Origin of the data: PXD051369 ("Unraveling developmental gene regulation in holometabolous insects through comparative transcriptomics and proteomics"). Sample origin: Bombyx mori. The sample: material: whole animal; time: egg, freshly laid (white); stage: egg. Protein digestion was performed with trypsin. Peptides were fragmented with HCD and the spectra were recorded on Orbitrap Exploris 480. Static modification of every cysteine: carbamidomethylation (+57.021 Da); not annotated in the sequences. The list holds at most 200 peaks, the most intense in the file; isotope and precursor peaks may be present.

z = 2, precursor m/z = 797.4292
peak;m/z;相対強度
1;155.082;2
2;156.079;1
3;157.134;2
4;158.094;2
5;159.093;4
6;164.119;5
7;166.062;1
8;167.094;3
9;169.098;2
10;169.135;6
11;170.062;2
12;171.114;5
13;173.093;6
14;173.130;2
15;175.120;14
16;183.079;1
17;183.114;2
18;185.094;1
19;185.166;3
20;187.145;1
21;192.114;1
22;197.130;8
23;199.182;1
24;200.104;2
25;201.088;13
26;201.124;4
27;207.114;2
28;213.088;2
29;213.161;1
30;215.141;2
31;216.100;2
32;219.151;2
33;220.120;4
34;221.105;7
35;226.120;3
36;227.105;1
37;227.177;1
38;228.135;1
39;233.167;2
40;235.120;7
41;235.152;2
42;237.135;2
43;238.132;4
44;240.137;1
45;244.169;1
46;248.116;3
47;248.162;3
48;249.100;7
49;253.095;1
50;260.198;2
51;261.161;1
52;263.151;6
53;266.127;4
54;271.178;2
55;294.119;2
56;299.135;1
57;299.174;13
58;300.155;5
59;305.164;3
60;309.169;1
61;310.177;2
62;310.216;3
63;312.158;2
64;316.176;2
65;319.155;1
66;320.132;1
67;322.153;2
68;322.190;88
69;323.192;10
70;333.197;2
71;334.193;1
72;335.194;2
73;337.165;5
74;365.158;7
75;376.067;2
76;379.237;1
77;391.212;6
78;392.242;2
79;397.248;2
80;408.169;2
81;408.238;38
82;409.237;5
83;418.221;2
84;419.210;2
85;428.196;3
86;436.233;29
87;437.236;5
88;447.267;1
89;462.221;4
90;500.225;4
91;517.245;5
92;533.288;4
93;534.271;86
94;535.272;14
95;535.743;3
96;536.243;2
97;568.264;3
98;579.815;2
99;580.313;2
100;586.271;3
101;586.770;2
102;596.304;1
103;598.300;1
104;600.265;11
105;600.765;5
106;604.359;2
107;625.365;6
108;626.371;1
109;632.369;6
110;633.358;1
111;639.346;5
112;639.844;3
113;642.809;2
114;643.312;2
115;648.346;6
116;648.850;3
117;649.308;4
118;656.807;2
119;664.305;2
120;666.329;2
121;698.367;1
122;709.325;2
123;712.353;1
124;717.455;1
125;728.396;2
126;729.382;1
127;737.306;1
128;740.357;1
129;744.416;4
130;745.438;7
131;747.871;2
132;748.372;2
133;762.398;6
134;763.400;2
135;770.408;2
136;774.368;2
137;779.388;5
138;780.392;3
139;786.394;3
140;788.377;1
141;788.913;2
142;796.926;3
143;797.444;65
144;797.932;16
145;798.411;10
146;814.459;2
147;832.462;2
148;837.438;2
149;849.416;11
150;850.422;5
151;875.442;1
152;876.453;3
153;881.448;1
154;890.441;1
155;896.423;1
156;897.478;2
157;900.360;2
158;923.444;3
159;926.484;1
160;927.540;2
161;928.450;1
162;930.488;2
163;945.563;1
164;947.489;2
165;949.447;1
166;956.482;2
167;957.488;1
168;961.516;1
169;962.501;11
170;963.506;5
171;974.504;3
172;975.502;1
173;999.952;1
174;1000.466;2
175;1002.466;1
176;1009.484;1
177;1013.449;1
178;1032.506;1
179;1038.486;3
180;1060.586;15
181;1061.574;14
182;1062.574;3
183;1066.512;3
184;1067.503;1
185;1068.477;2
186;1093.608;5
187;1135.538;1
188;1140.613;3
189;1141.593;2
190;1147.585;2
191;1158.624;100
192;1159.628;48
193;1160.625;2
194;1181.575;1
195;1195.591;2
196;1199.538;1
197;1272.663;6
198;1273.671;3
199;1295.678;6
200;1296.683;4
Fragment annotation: 158.094 is y1-NH3; 169.135 is internal PV-CO; 171.114 is b2; 173.130 is internal LS-CO; 175.120 is y1; 183.114 is internal LS-H2O; 185.094 is internal DP-CO; 185.166 is internal VL-CO; 197.130 is internal PV; 200.104 is internal AQ; 201.124 is internal LS; 213.088 is internal DP; 213.161 is internal VL; 235.120 is internal HP; 238.132 is internal QH-CO; 266.127 is internal QH; 271.178 is a3; 299.174 is b3; 305.164 is y2-NH3; 310.216 is internal PVL; 322.190 is y2; 323.192 is y2+i; 337.165 is internal AQH; 397.248 is internal PVLS; 408.238 is a4; 418.221 is b4-H2O; 419.210 is b4-NH3; 436.233 is b4; 437.236 is b4+i; 517.245 is y4-NH3; 533.288 is b5; 534.271 is y4; 535.272 is y4+i; 579.815 is y10(2+); 580.313 is y10(2+)+i; 639.346 is y11-H2O(2+); 639.844 is y11-H2O(2+)+i; 648.346 is y11(2+); 648.850 is y11(2+)+i; 745.438 is b7; 788.913 is precursor-NH3(2+); 814.459 is b8-H2O; 849.416 is y7; 850.422 is y7+i; 927.540 is b9-H2O; 945.563 is b9; 962.501 is y8; 963.506 is y8+i; 1060.586 is b10; 1061.574 is y9; 1062.574 is y9+i; 1140.613 is b11-NH3; 1141.593 is y10-NH3; 1158.624 is y10; 1159.628 is y10+i; 1160.625 is y10+2i; 1272.663 is b12; 1273.671 is b12+i; 1295.678 is y11; 1296.683 is y11+i
Call: VAQHPVLSIDPDFR (confidence 99%)
Molecular formula: C72H112N20O21
Theoretical neutral mass: 1592.8311 Da
Precursor mass error: +8.0 ppm
Cleavages seen: 10 of 13
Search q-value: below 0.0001
Residues whose order the peaks leave open: V1-A2, S8-I9, P11-D12